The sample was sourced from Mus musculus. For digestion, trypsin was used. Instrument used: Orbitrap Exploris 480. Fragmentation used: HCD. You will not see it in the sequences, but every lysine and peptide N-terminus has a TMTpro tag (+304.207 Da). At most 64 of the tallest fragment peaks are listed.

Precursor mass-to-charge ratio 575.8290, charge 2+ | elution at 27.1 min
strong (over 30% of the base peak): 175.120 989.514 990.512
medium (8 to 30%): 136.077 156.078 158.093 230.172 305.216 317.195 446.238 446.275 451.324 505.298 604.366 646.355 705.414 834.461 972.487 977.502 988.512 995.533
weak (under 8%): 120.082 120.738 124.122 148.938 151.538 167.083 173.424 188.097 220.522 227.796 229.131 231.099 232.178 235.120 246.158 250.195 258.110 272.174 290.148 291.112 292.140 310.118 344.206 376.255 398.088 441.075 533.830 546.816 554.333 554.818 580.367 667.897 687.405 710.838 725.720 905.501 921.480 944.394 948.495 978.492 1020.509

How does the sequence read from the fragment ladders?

Precursor m/z 575.8290 at 2+ works out to 1149.643 Da neutral mass.

The y-ion series, read from the C-terminus, with a start of 19.018 (water plus a proton):
y1 175.120: +156.102 = R
y2 246.158: +71.038 = A
y3 317.195: +71.037 = A
y4 446.238: +129.043 = E
y6 646.355: +200.117 = a gap consistent with L/I + S, or T + V
Gap from the last y ion to MH+: 504.30 = a gap consistent with A + E, after taking off the terminal +304.21

b ions read from the N-terminal end; the starting point is a proton (1.007):
b1 376.255: +375.248 = A with the terminal +304.21
b2 505.298: +129.043 = E
b3 604.366: +99.068 = V
b4 705.414: +101.048 = T
b5 834.461: +129.047 = E
b6 905.501: +71.040 = A
Remainder from the last b ion to MH+ minus water: 227.14 = a gap consistent with A + R, or L/I + N, or Q + V

The peptide matched here is AEVTEAAR; its mass is calculated as 1149.631 Da.

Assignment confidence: 99%
Matched peaks: 175.120: y1 | 317.195: y3 | 505.298: b2 | 834.461: b5 | 646.355: y6 | 604.366: b3 | 158.093: y1-NH3 | 305.216: cleaved tag | 705.414: b4 | 446.238: y4 | 905.501: b6 | 229.131: y2-NH3 | 246.158: y2 | 376.255: b1 | 687.405: b4-H2O